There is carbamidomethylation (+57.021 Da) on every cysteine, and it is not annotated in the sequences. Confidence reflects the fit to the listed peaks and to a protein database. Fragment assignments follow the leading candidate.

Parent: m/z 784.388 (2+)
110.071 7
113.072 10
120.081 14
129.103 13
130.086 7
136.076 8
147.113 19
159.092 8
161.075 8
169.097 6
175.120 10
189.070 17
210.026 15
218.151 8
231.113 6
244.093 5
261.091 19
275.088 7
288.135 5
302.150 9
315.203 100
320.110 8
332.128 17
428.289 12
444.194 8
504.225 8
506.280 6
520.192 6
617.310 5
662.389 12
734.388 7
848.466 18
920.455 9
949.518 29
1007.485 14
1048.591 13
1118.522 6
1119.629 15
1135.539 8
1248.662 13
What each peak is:
m/z 147.113: y1 +K
m/z 218.151: y2 +A
m/z 315.203: y3 +P
m/z 428.289: y4 +I
m/z 662.389: y6 +SF
m/z 848.466: y7 +W
m/z 949.518: y8 +T
m/z 1048.591: y9 +V
m/z 1119.629: y10 +A
m/z 1248.662: y11 +E
m/z 189.070: b2 +GM
m/z 320.110: b3 +M
m/z 520.192: b5 +EA
m/z 129.103: y1-H2O
m/z 130.086: y1-NH3
m/z 161.075: a2
m/z 169.097: int(PA)
m/z 261.091: int(ME)
m/z 288.135: int(TW)
m/z 332.128: int(MEA)
m/z 120.081: F immonium
m/z 159.092: W immonium
Peptide matches: {"GMMEAVTWSFIPAK": "99%"}
Modified residues: none | Theoretical neutral mass: 1566.7575 Da | Cleavages seen: 11 of 13 | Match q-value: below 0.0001 | Precursor neutral mass: 1566.761 Da | Residues whose order the peaks leave open: G1-M2, S9-F10

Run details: The proteins underwent trypsin digestion. Spectrometer: Q Exactive.